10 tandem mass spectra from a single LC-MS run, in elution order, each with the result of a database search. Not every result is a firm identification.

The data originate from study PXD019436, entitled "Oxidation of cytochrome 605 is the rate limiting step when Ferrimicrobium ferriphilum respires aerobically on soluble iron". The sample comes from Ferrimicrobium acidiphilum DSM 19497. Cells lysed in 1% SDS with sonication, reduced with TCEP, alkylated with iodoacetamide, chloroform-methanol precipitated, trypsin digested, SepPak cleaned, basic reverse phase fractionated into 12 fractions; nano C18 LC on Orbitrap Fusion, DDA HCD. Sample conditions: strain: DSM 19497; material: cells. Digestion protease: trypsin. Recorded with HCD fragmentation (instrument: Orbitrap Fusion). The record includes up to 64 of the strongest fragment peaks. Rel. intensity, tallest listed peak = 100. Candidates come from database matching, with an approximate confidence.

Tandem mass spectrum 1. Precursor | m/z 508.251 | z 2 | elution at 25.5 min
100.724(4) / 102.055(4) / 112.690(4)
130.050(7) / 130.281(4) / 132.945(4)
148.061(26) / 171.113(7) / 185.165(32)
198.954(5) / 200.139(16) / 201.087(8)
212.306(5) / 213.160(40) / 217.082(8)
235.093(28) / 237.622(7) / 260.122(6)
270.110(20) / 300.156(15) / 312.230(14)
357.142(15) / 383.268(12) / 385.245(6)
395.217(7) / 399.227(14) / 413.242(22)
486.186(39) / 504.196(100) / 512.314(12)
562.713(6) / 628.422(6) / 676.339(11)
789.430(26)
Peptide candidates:
1. VLVAEPGDSE (0.99)
Formula: C43H70N10O18
Matched intensity: 76%
Peak identities: 148.061 -> y1+ +E, 235.093 -> y2+ +S, 504.196 -> y5+ +PGD, 213.160 -> b2+ +VL, 312.230 -> b3+ +V, 383.268 -> b4+ +A, 512.314 -> b5+ +E, 130.050 -> y1-H2O+, 217.082 -> y2-H2O+, 486.186 -> y5-H2O+, 185.165 -> a2+, 171.113 -> int(VA), 201.087 -> int(AE), 270.110 -> int(PGD), 300.156 -> int(VAE), 357.142 -> int(PGDS), 413.242 -> int(LVAE), 102.055 -> immonium E

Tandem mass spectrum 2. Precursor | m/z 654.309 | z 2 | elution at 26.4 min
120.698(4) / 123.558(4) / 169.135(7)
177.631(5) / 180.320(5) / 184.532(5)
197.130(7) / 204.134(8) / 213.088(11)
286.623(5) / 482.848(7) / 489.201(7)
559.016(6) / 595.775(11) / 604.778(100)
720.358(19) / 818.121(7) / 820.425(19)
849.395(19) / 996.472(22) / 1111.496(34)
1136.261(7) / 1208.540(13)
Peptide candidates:
1. VPDFEADTTQGK (0.99)
Formula: C56H86N14O22
Matched intensity: 78%
Peak identities: 204.134 -> y2+ +GK, 720.358 -> y7+, 849.395 -> y8+ +E, 996.472 -> y9+ +F, 1111.496 -> y10+ +D, 1208.540 -> y11+ +P, 604.778 -> y11++, 197.130 -> b2+ +VP, 595.775 -> y11-H2O++, 169.135 -> a2+, 213.088 -> int(PD), 489.201 -> int(PDFE)

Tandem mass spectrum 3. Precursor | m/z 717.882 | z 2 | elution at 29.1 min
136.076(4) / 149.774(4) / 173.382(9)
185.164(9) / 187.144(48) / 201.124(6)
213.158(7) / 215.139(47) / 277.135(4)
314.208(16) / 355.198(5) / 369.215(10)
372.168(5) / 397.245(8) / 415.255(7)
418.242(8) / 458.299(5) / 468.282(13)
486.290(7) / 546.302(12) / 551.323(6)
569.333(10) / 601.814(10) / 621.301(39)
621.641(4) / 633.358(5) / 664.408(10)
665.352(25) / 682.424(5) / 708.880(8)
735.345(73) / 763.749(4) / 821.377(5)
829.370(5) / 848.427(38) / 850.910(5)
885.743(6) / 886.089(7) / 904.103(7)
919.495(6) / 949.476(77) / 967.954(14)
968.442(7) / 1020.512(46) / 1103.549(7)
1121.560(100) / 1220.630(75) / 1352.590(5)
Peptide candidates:
1. TIVTATINPYRGE (0.99)
Formula: C63H103N17O21
Matched intensity: 78%
Peak identities: 621.301 -> y5+, 735.345 -> y6+ +N, 848.427 -> y7+ +I, 949.476 -> y8+ +T, 1020.512 -> y9+ +A, 1121.560 -> y10+ +T, 1220.630 -> y11+ +V, 215.139 -> b2+ +TI, 314.208 -> b3+ +V, 415.255 -> b4+ +T, 486.290 -> b5+ +A, 1103.549 -> y10-H2O+, 601.814 -> y11-H2O++, 397.245 -> b4-H2O+, 468.282 -> b5-H2O+, 569.333 -> b6-H2O+, 187.144 -> a2+, 458.299 -> a5+, 708.880 -> precursor-H2O++, 185.164 -> int(IV-CO), 201.124 -> int(VT), 213.158 -> int(IV), 136.076 -> immonium Y

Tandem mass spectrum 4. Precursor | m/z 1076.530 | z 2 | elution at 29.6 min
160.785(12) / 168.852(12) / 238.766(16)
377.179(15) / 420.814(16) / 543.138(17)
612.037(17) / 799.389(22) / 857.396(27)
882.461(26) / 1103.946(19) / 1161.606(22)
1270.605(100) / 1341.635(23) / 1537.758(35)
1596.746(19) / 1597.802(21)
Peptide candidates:
1. IDVIDPSAAPGTGTPEAGGPSSR (0.60)
Peak identities: 857.396 -> y9+, 1270.605 -> y14+, 1341.635 -> y15+ +A, 1596.746 -> y18+ +PSA, 882.461 -> b9+

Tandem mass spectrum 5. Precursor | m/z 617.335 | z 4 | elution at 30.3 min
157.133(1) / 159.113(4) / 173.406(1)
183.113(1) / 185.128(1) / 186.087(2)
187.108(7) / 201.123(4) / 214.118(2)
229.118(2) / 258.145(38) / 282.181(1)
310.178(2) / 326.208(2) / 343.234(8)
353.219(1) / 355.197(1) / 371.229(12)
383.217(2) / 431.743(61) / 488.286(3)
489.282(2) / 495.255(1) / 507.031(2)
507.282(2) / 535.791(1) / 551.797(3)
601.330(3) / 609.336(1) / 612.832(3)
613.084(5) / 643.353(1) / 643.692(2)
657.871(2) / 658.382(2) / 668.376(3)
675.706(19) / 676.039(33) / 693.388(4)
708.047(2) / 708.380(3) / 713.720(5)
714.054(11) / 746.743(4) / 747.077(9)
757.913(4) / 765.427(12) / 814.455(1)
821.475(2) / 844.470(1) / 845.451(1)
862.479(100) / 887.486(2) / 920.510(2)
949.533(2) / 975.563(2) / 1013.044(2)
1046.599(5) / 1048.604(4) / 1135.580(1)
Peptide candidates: no reliable match

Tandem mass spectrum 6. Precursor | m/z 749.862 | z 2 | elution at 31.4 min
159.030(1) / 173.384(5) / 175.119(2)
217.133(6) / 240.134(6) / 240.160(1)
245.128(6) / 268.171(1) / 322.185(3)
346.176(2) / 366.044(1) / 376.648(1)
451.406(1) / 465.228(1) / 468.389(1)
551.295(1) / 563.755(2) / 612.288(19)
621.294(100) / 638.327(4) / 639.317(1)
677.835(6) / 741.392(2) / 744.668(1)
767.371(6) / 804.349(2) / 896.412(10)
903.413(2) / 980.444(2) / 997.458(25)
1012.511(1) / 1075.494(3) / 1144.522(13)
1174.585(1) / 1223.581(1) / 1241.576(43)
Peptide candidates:
1. GSIPFTQ[Deamidated]ESTQFR (0.99)
Formula: C66H99N17O23
Matched intensity: 90%
Peak identities: 175.119 -> y1+ +R, 322.185 -> y2+ +F, 551.295 -> y4+ +TQ, 638.327 -> y5+ +S, 767.371 -> y6+ +E, 896.412 -> y7+ +Q[Deamidated], 997.458 -> y8+ +T, 1144.522 -> y9+ +F, 1241.576 -> y10+ +P, 621.294 -> y10++, 677.835 -> y11++ +I, 980.444 -> y8-NH3+, 563.755 -> y9-H2O++, 1223.581 -> y10-H2O+, 612.288 -> y10-H2O++, 240.134 -> b3-H2O+, 217.133 -> int(PF-CO), 245.128 -> int(PF), 346.176 -> int(PFT)

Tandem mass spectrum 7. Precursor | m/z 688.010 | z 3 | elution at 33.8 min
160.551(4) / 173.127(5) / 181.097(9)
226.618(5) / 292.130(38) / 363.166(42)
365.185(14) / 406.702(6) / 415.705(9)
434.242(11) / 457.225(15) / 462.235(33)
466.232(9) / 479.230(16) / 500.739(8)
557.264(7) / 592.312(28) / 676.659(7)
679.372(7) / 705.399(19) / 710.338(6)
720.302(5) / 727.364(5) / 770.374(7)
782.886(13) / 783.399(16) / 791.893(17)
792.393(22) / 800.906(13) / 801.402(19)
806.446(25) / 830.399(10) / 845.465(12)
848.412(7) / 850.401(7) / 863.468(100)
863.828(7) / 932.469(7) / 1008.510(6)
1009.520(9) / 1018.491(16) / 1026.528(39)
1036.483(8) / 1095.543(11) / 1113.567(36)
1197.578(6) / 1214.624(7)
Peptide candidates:
1. YQAVPTSTTSYGTIINSMK (0.99)
Formula: C90H144N22O31S
Matched intensity: 76%
Peak identities: 365.185 -> y3+ +SMK, 479.230 -> y4+ +N, 592.312 -> y5+ +I, 705.399 -> y6+ +I, 806.446 -> y7+ +T, 863.468 -> y8+ +G, 1026.528 -> y9+ +Y, 1113.567 -> y10+ +S, 1214.624 -> y11+ +T, 800.906 -> y15++, 292.130 -> b2+ +YQ, 363.166 -> b3+ +A, 462.235 -> b4+ +V, 848.412 -> b8+, 1036.483 -> b10+ +TS, 845.465 -> y8-H2O+, 1008.510 -> y9-H2O+, 1095.543 -> y10-H2O+, 1197.578 -> y11-NH3+, 791.893 -> y15-H2O++, 792.393 -> y15-NH3++, 830.399 -> b8-H2O+, 1018.491 -> b10-H2O+, 434.242 -> a4+, 801.402 -> y15++ 13C

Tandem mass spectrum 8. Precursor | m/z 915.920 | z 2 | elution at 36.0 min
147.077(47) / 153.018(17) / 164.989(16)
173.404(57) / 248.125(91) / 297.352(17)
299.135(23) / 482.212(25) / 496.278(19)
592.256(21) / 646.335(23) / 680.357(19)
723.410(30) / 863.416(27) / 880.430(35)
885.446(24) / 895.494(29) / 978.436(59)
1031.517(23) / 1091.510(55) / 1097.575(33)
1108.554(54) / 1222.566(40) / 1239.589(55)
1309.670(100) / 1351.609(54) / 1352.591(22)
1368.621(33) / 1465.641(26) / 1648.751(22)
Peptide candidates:
1. QFGPDHVVDLMEGGTTQ (0.90)
Formula: C78H119N21O28S
Matched intensity: 54%
Peak identities: 147.077 -> y1+ +Q, 248.125 -> y2+ +T, 592.256 -> y6+, 880.430 -> b8+, 1108.554 -> b10+ +DL, 1239.589 -> b11+ +M, 1368.621 -> b12+ +E, 863.416 -> b8-NH3+, 978.436 -> b9-NH3+, 1091.510 -> b10-NH3+, 1222.566 -> b11-NH3+, 1351.609 -> b12-NH3+, 1465.641 -> b14-NH3+

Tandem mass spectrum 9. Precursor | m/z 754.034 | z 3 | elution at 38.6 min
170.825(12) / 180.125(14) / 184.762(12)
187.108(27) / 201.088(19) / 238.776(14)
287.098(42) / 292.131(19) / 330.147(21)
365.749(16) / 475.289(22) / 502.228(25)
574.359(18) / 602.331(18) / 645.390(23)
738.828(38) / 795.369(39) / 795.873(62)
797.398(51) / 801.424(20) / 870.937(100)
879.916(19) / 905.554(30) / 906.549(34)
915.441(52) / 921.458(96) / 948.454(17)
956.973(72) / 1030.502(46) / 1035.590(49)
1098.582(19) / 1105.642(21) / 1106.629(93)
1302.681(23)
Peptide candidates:
1. EAFATFGSELDKYAQAQLDR (0.90)
Formula: C100H150N26O34
Matched intensity: 45%
Peak identities: 602.331 -> y5+, 801.424 -> y7+ +AQ, 797.398 -> y14++, 870.937 -> y15++ +F, 921.458 -> y16++ +T, 956.973 -> y17++ +A, 1030.502 -> y18++ +F, 201.088 -> b2+ +EA, 1302.681 -> y11-H2O+, 948.454 -> y17-NH3++, 330.147 -> b3-H2O+, 502.228 -> b5-H2O+, 292.131 -> int(FGS)

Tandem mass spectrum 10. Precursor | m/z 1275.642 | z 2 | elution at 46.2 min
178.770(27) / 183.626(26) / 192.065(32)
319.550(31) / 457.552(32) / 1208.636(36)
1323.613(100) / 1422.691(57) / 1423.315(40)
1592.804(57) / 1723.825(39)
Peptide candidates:
1. ALLLTGEEMGLVDANSTVVQ[Deamidated]DAFR (0.35)
2. ALLLTGEEMGLVDAN[Deamidated]STVVQDAFR (0.15)
The site of the modification is ambiguous.
Peak identities, taking the likeliest candidate: 1323.613 -> y12+, 1422.691 -> y13+ +V, 1592.804 -> y15+ +GL, 1723.825 -> y16+ +M